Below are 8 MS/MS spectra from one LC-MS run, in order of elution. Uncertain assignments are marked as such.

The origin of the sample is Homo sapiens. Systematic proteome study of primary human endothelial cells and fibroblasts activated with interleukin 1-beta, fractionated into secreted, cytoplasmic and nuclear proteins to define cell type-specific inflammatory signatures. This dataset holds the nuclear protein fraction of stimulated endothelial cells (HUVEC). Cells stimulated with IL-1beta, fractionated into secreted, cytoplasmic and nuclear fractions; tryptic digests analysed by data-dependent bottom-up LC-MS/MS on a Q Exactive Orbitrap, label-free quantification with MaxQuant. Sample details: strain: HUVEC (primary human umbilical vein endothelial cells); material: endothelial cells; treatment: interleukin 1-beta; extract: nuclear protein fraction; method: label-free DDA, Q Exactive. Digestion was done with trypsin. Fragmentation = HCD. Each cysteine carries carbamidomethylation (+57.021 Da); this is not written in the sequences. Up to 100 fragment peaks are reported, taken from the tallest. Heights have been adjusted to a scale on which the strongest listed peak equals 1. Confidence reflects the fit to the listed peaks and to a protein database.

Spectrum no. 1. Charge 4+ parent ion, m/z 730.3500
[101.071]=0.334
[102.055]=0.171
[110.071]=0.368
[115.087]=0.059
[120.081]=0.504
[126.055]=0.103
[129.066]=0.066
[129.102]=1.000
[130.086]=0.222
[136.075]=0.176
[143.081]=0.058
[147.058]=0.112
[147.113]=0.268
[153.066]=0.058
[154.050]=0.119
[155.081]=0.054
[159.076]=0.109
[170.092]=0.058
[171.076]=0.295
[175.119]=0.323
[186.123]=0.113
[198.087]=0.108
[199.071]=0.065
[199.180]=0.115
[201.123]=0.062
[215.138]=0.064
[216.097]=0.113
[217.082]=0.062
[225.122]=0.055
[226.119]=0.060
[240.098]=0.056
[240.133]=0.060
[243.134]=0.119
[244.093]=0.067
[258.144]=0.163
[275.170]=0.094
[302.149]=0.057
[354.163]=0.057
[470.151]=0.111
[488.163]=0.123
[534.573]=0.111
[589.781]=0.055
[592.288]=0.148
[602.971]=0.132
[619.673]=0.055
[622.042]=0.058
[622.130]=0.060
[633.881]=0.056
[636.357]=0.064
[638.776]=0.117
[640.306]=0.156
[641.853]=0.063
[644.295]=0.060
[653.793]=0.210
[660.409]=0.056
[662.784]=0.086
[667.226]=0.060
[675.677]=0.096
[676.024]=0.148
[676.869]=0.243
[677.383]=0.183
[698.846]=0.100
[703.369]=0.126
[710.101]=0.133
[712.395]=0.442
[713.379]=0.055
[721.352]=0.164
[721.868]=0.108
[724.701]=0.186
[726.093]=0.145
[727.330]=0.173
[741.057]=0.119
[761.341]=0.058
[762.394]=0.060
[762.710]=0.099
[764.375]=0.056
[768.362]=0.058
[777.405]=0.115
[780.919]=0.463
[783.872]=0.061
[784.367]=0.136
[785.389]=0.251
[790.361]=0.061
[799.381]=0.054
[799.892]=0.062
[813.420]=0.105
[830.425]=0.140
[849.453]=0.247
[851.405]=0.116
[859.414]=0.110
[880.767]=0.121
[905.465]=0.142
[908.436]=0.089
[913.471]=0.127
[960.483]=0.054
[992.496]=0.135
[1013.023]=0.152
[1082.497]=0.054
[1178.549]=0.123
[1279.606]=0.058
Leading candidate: QSSDSELM(ox)AQQHHAASAGLASAAGPARPR [highly likely, 90%]
Error: -4.8 ppm
Annotated peaks: 101.071: a1, 102.055: E immonium, 110.071: H immonium, 175.119: y1, 198.087: b2-H2O, 199.071: b2-NH3, 216.097: b2, 226.119: int AGP, 488.163: b5-NH3, 636.357: y6-NH3, 675.677: y21^3+, 676.869: y15^2+, 712.395: y16^2+, 724.701: y22^3+, 726.093: p-NH3^4+, 762.394: y23^3+, 780.919: y17^2+, 849.453: y18^2+, 913.471: y19^2+, 1013.023: y21^2+

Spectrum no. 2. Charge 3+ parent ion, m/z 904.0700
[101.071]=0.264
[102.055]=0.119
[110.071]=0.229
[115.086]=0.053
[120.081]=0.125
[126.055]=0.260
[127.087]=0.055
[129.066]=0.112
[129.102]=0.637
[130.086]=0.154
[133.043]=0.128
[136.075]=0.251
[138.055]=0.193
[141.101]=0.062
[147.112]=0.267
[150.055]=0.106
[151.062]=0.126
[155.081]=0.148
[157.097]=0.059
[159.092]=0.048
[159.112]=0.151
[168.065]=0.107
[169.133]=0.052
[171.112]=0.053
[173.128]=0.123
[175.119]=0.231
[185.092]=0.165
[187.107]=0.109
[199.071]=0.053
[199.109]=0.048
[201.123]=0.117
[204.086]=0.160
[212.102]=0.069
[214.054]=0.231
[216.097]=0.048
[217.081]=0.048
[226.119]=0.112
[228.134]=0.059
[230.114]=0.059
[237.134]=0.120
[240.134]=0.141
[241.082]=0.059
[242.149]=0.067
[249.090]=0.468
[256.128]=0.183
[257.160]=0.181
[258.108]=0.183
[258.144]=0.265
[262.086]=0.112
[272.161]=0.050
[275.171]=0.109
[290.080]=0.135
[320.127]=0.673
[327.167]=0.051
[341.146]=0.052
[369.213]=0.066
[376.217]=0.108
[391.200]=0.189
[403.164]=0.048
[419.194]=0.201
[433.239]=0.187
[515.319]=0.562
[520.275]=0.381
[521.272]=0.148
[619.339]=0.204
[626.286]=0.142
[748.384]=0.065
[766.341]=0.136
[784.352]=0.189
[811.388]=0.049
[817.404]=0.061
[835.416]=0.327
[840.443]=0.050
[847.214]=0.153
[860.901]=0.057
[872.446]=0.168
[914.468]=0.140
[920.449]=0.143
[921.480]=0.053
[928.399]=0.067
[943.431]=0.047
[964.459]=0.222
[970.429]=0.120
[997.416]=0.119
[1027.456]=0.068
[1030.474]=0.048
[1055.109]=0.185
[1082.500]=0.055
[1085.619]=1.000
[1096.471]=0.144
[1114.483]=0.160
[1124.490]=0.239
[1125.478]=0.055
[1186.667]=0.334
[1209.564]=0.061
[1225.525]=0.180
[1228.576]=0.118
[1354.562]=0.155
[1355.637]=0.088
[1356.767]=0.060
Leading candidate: VSGGSTHGTWGSLQETCESEVSGTQK picked at isotope +1 [more likely than not, 65%]; VSGGSTHGTWGSLQ(deam)ETCESEVSGTQK [less likely, 25%]
The extra dalton could be deamidation or an isotope peak.
Annotated peaks under the best match: 101.071: Q immonium, 102.055: E immonium, 110.071: H immonium, 129.102: y1-H2O, 130.086: y1-NH3, 133.043: C(cam) immonium, 147.112: y1, 159.092: W immonium, 159.112: a2, 187.107: b2, 226.119: b3-H2O, 257.160: y2-H2O, 258.144: y2-NH3, 275.171: y2, 376.217: y3, 433.239: y4, 520.275: y5, 619.339: y6, 626.286: b7, 748.384: y7, 766.341: b9-H2O, 784.352: b9, 817.404: y8-H2O, 835.416: y8, 964.459: y9, 970.429: b10, 1027.456: b11, 1096.471: b12-H2O, 1114.483: b12, 1124.490: y10, 1209.564: b13-H2O, 1225.525: y11, 1354.562: y12, 1355.637: b14

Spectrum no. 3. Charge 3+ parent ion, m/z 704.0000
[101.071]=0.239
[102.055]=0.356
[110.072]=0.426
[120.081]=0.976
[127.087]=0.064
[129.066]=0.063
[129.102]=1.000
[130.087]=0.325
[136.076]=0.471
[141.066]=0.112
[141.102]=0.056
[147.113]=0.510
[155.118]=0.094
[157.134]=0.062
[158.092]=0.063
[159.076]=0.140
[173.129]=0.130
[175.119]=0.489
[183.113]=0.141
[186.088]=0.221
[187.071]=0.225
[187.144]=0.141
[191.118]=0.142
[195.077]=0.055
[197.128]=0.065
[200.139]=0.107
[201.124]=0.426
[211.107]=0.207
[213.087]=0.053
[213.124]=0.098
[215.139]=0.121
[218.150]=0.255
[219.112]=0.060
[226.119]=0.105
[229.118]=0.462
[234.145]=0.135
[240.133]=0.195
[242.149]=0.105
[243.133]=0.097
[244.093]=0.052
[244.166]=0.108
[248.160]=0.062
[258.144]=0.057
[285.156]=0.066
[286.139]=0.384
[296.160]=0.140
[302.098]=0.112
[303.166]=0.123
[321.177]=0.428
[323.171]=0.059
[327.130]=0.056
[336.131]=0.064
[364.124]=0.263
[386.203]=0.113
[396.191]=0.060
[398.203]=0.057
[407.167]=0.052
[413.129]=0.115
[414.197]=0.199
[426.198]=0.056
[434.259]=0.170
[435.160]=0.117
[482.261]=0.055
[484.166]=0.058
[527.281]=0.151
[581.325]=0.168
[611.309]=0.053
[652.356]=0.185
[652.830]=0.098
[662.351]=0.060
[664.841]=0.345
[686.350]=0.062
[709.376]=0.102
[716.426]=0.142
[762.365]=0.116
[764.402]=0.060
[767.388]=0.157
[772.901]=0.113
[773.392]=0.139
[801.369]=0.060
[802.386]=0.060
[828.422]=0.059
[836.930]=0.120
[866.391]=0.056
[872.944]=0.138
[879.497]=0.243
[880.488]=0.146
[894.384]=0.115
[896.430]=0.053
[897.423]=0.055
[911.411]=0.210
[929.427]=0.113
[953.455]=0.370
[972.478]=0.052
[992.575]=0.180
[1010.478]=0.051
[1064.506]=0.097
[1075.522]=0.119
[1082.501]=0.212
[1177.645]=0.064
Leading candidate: QKELEN(deam)GEVEGEDAFLSSK [more likely than not, 80%]; Q(deam)KELENGEVEGEDAFLSSK [less likely, 15%]
The fragments leave the site open.
Annotated peaks under the best match: 101.071: a1, 102.055: E immonium, 120.081: b2-H2O^2+, 129.102: y1-H2O, 130.087: y1-NH3, 147.113: y1, 234.145: y2, 240.133: b2-NH3, 286.139: int GEV, 302.098: int EN(deam)G, 303.166: y3-H2O, 321.177: y3, 386.203: b3, 434.259: y4, 482.261: b4-NH3, 581.325: y5, 611.309: b5-NH3, 652.356: y6, 767.388: y7, 896.430: y8, 911.411: b8-H2O, 929.427: b8, 953.455: y9, 1010.478: b9-H2O, 1064.506: y10-H2O, 1082.501: y10

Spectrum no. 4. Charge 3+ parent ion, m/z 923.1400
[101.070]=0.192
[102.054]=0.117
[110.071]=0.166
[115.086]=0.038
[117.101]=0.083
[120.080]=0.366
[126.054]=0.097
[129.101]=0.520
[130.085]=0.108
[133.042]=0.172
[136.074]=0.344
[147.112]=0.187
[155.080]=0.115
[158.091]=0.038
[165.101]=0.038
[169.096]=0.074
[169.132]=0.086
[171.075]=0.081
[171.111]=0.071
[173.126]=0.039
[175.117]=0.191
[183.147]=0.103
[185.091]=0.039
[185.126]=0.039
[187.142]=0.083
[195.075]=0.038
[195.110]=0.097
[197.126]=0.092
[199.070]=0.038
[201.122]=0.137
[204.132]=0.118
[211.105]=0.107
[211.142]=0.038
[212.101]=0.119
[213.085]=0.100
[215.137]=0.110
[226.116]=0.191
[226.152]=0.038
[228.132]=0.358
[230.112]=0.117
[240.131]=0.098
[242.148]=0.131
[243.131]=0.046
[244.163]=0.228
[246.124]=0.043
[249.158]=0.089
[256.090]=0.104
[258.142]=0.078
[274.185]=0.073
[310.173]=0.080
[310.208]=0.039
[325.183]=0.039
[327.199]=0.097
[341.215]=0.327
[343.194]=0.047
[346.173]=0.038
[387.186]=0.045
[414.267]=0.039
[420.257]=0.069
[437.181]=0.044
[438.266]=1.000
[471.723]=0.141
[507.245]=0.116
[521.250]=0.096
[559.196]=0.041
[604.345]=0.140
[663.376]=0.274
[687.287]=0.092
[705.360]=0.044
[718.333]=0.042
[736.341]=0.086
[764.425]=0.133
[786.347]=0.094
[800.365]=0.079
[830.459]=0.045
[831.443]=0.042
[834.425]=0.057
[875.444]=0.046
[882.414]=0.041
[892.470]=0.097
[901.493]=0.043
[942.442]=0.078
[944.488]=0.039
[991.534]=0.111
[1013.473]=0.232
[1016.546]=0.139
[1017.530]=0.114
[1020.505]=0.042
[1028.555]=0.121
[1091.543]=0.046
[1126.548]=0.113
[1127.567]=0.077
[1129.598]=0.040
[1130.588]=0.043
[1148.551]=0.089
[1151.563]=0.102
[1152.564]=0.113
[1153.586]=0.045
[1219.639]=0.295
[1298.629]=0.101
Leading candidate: VQVKDDQEAILTQFCVQTPQPPPK picked at isotope +1 [about even, 45%]; VQVKDDQEAILTQ(deam)FCVQTPQPPPK [about even, 40%]
The extra dalton could be deamidation or an isotope peak.
Annotated peaks under the best match: 101.070: Q immonium, 102.054: E immonium, 120.080: F immonium, 129.101: y1-H2O, 130.085: y1-NH3, 133.042: C(cam) immonium, 147.112: y1, 171.111: y3^2+, 211.105: b2-NH3, 226.152: y2-H2O, 228.132: b2, 244.163: y2, 310.173: b3-NH3, 327.199: b3, 341.215: y3, 343.194: int VKD, 420.257: y4-H2O, 438.266: y4, 471.723: b8^2+, 507.245: b9^2+, 663.376: y6, 764.425: y7, 942.442: b8, 1013.473: b9

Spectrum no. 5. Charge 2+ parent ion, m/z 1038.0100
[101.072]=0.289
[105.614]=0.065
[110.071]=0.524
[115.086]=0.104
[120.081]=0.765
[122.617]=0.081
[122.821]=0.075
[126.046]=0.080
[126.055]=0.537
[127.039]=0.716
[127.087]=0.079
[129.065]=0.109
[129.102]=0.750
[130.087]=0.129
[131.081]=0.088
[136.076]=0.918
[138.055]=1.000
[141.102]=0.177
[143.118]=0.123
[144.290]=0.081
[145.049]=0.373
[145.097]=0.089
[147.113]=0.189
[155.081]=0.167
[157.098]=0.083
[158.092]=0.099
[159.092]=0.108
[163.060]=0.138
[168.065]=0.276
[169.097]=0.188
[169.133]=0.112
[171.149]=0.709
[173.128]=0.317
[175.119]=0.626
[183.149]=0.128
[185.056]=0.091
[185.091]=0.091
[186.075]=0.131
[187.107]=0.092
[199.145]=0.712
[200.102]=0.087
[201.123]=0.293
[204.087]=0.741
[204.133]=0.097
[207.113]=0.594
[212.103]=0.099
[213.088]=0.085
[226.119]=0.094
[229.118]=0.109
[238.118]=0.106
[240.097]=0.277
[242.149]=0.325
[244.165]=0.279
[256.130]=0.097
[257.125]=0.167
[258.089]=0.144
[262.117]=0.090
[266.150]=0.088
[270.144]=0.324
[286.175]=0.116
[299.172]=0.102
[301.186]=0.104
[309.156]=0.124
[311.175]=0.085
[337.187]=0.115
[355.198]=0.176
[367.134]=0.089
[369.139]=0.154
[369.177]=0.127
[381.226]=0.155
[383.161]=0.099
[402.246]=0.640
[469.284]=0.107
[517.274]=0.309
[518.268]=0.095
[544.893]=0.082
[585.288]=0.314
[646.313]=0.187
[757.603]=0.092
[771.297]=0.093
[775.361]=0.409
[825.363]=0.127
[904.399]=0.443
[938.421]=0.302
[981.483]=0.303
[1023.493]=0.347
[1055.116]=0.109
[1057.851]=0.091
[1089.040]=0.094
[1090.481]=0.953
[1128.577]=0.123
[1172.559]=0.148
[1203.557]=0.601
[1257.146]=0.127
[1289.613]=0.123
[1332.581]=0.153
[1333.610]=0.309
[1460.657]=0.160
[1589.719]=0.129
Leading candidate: VVSSLQQEIWEEEDLNR picked at isotope +1 [highly likely, 85%]
Annotated peaks: 101.072: Q immonium, 158.092: y1-NH3, 159.092: W immonium, 171.149: a2, 175.119: y1, 199.145: b2, 286.175: b3, 355.198: b4-H2O, 402.246: y3, 517.274: y4, 646.313: y5, 775.361: y6, 904.399: y7, 938.421: y15^2+, 1090.481: y8, 1203.557: y9, 1332.581: y10, 1460.657: y11

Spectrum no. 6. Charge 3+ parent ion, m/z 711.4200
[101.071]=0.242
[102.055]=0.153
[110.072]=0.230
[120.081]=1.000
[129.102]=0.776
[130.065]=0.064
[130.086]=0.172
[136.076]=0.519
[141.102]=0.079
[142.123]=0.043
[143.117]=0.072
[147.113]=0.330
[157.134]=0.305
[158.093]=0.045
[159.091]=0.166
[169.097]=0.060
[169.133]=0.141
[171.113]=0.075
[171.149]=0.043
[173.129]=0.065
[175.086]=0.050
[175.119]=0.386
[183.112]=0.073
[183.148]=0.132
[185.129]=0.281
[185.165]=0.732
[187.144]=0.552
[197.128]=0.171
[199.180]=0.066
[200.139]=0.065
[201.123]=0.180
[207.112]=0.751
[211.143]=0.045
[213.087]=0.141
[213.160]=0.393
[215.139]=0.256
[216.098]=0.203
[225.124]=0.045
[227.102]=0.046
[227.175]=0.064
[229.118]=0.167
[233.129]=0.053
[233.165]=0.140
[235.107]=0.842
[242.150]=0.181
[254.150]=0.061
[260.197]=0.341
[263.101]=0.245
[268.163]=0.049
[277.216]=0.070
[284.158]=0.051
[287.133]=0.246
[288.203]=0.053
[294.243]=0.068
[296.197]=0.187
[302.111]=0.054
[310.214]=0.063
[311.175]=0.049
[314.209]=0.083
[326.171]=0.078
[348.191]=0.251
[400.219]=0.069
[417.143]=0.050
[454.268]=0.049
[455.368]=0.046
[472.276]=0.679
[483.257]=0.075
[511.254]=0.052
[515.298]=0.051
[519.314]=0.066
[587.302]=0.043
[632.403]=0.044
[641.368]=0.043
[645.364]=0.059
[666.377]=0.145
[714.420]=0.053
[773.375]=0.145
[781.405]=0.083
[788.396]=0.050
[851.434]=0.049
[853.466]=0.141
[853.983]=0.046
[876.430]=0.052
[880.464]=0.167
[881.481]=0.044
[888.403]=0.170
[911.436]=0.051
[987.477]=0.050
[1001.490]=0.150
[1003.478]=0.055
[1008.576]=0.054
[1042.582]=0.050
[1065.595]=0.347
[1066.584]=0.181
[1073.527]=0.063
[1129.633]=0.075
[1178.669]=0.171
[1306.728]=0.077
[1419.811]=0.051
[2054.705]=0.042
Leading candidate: VLTLSQAIQLGKVDFASTLK [almost certain, 99%]
Error: +6.1 ppm
Annotated peaks: 101.071: Q immonium, 120.081: F immonium, 129.102: y1-H2O, 130.086: y1-NH3, 147.113: y1, 185.165: a2, 213.160: b2, 260.197: y2, 287.133: int SQA, 296.197: b3-H2O, 314.209: b3, 400.219: int LSQA, 519.314: y5, 645.364: y12-NH3^2+, 666.377: y6, 781.405: y7, 853.466: y16^2+, 880.464: y8, 1008.576: y9, 1065.595: y10, 1178.669: y11, 1306.728: y12, 1419.811: y13

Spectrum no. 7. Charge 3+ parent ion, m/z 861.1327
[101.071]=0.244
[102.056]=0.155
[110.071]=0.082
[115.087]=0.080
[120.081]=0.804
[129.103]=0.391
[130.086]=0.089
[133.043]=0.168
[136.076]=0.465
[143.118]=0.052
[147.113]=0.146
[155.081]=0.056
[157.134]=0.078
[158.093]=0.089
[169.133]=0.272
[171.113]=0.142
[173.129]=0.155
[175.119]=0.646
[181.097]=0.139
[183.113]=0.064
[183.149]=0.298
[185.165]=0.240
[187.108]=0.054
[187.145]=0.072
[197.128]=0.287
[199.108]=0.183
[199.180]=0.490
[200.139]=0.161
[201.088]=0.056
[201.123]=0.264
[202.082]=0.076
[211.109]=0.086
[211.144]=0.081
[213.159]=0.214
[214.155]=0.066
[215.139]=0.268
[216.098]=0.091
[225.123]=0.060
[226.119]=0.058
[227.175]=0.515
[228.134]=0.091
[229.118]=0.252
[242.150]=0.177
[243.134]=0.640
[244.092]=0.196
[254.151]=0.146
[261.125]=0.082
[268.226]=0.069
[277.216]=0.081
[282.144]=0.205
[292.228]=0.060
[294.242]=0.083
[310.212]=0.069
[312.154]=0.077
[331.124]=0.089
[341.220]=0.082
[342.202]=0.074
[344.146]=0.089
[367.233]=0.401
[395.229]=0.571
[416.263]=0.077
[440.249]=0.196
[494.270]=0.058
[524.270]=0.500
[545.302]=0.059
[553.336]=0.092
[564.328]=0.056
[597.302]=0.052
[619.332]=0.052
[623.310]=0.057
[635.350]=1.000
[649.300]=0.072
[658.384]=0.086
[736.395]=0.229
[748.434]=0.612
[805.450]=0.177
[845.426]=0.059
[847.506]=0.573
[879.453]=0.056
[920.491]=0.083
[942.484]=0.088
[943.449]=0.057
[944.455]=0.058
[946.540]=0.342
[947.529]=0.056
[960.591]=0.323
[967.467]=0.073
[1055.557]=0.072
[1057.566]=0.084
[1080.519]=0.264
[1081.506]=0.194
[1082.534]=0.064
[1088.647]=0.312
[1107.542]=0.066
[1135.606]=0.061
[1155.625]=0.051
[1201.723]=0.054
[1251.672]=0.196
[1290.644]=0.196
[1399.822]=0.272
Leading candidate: (pyro)-QAVIELSNESQPTLQLVLPTYVR [almost certain, 99%]
Error: -1.4 ppm
Annotated peaks: 101.071: Q immonium, 102.056: E immonium, 136.076: Y immonium, 155.081: a2, 158.093: y1-NH3, 175.119: y1, 254.151: a3, 282.144: b3, 310.212: int VLP, 331.124: int SNE, 341.220: int QLV, 342.202: int VIE, 367.233: a4, 395.229: b4, 440.249: int QPTL, 524.270: b5, 553.336: int PTLQL, 635.350: y5, 748.434: y6, 847.506: y7, 920.491: y16-H2O^2+, 960.591: y8, 967.467: b9, 1088.647: y9, 1201.723: y10, 1399.822: y12

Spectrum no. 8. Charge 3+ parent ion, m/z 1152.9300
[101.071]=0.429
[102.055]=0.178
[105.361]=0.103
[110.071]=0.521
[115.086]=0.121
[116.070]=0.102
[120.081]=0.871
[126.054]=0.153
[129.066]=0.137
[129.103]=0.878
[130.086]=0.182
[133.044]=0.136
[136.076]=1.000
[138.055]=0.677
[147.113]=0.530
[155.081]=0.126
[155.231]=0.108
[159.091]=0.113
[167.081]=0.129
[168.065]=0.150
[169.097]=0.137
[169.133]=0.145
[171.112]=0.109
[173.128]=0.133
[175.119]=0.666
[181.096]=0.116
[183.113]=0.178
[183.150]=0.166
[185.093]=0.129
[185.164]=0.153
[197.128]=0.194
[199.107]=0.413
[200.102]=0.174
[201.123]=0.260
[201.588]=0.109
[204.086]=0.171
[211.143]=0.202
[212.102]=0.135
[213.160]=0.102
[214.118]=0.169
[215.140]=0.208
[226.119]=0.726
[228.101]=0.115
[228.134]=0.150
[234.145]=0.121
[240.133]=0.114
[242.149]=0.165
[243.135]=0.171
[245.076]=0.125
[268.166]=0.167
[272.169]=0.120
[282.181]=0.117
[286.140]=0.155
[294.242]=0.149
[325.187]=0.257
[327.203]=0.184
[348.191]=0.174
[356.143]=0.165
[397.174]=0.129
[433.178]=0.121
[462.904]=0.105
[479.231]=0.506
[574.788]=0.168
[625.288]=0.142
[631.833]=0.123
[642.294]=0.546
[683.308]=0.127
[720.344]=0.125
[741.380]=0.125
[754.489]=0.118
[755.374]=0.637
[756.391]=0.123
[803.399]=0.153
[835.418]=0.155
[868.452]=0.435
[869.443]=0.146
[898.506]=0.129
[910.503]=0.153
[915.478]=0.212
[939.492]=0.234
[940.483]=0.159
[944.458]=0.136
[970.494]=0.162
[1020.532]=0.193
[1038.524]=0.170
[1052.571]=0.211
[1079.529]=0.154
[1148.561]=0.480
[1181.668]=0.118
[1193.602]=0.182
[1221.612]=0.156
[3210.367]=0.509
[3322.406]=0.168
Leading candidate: IVHELDQGQQLSSIGVELVDNELAILYMNSK picked at isotope +1 [highly likely, 85%]
Annotated peaks: 101.071: Q immonium, 102.055: E immonium, 110.071: H immonium, 129.103: y1-H2O, 130.086: y1-NH3, 136.076: Y immonium, 147.113: y1, 185.164: a2, 213.160: b2, 234.145: y2, 240.133: b4^2+, 286.140: int GVE, 348.191: y3, 479.231: y4, 574.788: b10^2+, 642.294: y5, 755.374: y6, 803.399: y14-NH3^2+, 835.418: b7, 868.452: y7, 939.492: y8, 1052.571: y9, 1148.561: b10, 1193.602: b22-H2O^2+